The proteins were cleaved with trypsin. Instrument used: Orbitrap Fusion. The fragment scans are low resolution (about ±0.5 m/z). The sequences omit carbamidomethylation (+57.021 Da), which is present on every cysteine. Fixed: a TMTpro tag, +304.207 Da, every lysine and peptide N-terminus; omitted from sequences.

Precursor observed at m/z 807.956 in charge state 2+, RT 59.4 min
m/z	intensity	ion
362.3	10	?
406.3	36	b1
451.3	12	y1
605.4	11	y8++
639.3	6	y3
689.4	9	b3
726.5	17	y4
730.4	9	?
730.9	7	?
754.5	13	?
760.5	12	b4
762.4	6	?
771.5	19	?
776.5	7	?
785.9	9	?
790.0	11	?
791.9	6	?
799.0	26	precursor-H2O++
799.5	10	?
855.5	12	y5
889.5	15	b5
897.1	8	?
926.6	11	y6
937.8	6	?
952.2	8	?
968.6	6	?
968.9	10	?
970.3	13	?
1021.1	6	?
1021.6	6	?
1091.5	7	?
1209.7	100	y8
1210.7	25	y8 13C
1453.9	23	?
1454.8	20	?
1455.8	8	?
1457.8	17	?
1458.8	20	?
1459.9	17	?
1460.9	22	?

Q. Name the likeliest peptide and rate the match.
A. TPWAESSTK (confidence 0.99)